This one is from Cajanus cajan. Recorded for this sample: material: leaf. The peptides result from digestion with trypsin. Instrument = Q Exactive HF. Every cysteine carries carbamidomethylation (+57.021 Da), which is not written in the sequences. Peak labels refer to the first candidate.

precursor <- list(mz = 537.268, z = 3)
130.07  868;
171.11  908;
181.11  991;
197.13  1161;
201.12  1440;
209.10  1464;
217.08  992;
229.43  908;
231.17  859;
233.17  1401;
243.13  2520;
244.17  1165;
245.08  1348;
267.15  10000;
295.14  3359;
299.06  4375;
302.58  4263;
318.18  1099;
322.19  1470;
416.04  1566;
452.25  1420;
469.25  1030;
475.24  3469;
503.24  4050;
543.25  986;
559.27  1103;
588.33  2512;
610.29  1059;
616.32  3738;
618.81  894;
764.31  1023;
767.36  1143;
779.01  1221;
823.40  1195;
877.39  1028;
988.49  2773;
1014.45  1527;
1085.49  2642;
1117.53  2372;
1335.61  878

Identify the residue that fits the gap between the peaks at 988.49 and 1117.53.
The observed gap, 129.04, agrees with the residue mass of glutamate (E), 129.04.

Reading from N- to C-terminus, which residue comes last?
Valine, i.e. V.

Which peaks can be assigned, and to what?
y2 231.17
a2 267.15
b2 295.14
internal-AHL 322.19
internal-FAHL 469.25
a4 475.24
b4 503.24
b9²⁺ 559.27
a5 588.33
b5 616.32
b8 988.49
b9 1117.53

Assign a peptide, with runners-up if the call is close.
FFAHLKEDEFDLV
Estimated confidence: near certain

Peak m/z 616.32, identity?
The ion observed at m/z 616.32 is b5. It represents the first 5 residues (FFAHL), charge 1+.

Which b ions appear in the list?
b2, b4, b5, b8 and b9.

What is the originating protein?
Ferredoxin-thioredoxin reductase, variable chain (KK1_044109, A0A151QX41), residues 131 to 143.